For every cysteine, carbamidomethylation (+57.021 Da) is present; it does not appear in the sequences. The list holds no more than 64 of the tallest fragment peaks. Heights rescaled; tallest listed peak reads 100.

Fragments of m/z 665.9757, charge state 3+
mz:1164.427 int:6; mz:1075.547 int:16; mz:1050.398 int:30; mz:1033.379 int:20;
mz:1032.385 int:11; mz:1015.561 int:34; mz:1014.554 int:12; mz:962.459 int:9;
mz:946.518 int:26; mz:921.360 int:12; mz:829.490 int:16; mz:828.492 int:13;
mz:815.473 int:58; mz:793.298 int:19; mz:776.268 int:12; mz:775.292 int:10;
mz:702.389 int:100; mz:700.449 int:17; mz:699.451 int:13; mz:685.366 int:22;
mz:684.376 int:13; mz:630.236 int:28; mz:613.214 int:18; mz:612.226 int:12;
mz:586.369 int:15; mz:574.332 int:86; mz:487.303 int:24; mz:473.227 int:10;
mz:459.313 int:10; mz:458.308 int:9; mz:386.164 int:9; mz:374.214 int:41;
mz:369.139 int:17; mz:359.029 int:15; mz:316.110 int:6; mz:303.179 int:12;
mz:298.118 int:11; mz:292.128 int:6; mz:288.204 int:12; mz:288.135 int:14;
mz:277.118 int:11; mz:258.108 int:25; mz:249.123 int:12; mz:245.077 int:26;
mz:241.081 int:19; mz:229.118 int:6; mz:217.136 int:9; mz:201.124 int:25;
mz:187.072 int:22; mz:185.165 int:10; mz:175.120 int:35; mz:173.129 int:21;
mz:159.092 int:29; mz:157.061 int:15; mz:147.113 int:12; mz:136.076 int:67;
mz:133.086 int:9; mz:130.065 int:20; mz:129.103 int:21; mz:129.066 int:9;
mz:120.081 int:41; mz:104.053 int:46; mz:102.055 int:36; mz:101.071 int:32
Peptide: QEQEDYQEMLQSLAQR
Estimated probability: 99%
Theoretical neutral mass: 1994.9004 Da
Precursor error: +2.5 ppm
Intensity explained: 68%
Taxon: Homo sapiens
Neutral mass: 1994.905 Da
Residues the ladder does not order: Q1-E2, E4-D5
Peak labels: 101.071: a(1); 102.055: imm. E; 104.053: imm. M; 136.076: imm. Y; 173.129: SL-CO internal; 175.120: y(1); 201.124: SL internal; 241.081: b(2)-NH3; 245.077: ED internal; 258.108: b(2); 292.128: YQ internal; 303.179: y(2); 369.139: b(3)-NH3; 374.214: y(3); 386.164: b(3); 487.303: y(4); 574.332: y(5); 612.226: b(5)-H2O; 613.214: b(5)-NH3; 630.236: b(5); 684.376: y(6)-H2O; 685.366: y(6)-NH3; 702.389: y(6); 775.292: b(6)-H2O; 776.268: b(6)-NH3; 793.298: b(6); 815.473: y(7); 921.360: b(7); 946.518: y(8); 1032.385: b(8)-H2O; 1033.379: b(8)-NH3; 1050.398: b(8); 1075.547: y(9); 1164.427: b(9)-NH3

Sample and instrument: Source organism: Homo sapiens. Experimental condition: strain: MCF7; material: cell line. The sample was digested using trypsin. For these spectra the fragmentation method was HCD.